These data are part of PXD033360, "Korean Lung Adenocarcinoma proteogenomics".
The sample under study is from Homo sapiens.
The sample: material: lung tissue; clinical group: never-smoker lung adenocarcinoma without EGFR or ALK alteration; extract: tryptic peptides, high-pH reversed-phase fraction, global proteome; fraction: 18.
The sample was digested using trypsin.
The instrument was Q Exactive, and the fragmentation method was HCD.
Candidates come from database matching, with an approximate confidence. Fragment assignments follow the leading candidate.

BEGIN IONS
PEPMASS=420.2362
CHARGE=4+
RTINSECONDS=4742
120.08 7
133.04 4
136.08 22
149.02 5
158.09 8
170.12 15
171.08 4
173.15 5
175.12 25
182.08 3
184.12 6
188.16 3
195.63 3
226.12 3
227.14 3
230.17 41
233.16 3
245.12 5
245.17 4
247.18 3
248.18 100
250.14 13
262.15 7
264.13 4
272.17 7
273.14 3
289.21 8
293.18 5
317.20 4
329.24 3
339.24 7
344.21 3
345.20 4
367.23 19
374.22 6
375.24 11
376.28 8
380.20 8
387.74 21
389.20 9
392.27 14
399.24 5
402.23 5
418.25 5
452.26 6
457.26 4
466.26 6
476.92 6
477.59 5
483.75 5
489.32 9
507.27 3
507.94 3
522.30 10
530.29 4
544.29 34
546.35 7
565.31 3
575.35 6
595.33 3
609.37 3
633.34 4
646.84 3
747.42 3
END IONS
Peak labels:
175.12  y1
262.15  y2
375.24  y3
522.30  y4
747.42  y6
595.33  y10(2+)
418.25  b2
402.23  b6(2+)
466.26  b7(2+)
158.09  y1-NH3
245.12  y2-NH3
633.34  y5-NH3
457.26  b7-H2O(2+)
120.08  imm(F)
230.17  intact tag
Putative peptide: (tmt)-TSAGTRQPQFISR (prob. 99%)
Mods: a TMT 6/10/11-plex tag on the N-terminus; Formula: C69[13C]4H121N22[15N]O22; Mass error: -0.2 ppm; Matched intensity: 25%; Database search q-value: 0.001; Organism: Homo sapiens; Measured neutral mass: 1676.916 Da; Stretches of unproven order: T1-S2, G4-R6, P8-Q9